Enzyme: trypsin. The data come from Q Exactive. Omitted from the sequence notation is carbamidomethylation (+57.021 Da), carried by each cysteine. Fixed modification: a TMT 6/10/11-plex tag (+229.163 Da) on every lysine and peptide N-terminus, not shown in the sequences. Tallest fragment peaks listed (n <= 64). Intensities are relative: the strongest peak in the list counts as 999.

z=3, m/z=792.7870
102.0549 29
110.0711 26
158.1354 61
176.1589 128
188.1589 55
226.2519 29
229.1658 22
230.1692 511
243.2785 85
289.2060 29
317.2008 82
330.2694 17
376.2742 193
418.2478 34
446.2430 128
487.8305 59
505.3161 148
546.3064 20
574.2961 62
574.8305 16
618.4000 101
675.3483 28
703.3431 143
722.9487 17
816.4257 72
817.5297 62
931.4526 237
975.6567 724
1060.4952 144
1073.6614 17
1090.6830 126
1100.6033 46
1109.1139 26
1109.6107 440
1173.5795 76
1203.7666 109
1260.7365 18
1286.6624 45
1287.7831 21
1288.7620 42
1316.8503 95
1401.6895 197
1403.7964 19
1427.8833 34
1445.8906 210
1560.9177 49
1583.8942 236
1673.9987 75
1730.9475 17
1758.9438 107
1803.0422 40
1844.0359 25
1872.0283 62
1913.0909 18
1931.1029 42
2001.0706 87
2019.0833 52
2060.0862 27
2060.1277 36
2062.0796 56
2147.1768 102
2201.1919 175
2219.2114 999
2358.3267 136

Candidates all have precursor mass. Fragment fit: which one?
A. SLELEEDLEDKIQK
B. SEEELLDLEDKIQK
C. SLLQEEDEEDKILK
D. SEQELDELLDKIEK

D, which is SEQELDELLDKIEK. Count the b and y ions that match: 4 for A, 6 for B, 6 for C and 26 for D.

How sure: confident, 99%
Ions assigned: 102.05: Imm-E, 230.17: whole tag, 289.21: a1, 317.20: b1, 376.27: y1, 418.25: a2, 446.24: b2, 505.32: y2, 546.31: a3, 574.30: b3, 618.40: y3, 675.35: a4, 703.34: b4, 816.43: b5, 931.45: b6, 975.66: y4, 1060.50: b7, 1073.66: y5-NH3, 1090.68: y5, 1173.58: b8, 1203.77: y6, 1286.66: b9, 1316.85: y7, 1401.69: b10, 1427.88: y8-H2O, 1445.89: y8, 1560.92: y9, 1674.00: y10, 1730.95: a11, 1758.94: b11, 1803.04: y11, 1844.04: a12, 1872.03: b12, 1913.09: y12-H2O, 1931.10: y12, 2001.07: b13, 2060.13: y13